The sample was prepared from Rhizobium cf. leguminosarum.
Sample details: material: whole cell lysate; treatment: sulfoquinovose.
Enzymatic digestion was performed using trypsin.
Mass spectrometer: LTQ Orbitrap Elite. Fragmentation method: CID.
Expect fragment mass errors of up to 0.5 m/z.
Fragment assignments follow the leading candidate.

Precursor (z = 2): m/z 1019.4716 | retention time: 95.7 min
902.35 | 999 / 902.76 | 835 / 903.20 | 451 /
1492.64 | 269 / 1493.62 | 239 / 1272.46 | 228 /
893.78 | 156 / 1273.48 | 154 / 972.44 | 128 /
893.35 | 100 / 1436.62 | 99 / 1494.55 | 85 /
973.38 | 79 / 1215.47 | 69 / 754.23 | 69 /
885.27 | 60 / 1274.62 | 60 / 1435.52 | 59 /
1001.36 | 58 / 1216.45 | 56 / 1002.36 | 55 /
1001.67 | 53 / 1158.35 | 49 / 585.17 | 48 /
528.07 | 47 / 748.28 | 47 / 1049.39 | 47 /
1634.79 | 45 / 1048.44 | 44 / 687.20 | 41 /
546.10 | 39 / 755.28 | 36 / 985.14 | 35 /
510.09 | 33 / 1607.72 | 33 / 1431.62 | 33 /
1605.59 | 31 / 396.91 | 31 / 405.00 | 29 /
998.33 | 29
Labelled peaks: 754.23: y7; 885.27: y8 +M; 972.44: y9 +S; 1158.35: y10 +W; 1215.47: y11 +G; 1272.46: y12 +G; 1435.52: y13 +Y; 1492.64: y14 +G; 902.35: y17^2 +PTI; 546.10: b5; 1431.62: b13; 893.35: y17-H2O^2; 528.07: b5-H2O; 585.17: b6-H2O; 748.28: b7-H2O; 1048.44: b10-H2O; 1049.39: b10-NH3; 755.28: y7 13C; 973.38: y9 13C; 1216.45: y11 13C; 1273.48: y12 13C; 1493.62: y14 13C
Candidate sequences:
* SFPTIGYGGWSMFTTSGNK (firm)
Chemical formula: C93H132N22O28S
Calculated mass: 2036.9302 Da
Error: -0.8 ppm
Cleavages seen: 10 of 18
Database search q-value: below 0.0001
Precursor neutral mass: 2036.929 Da
Order not shown by the fragments: S1-F2, P3-I5, T14-K19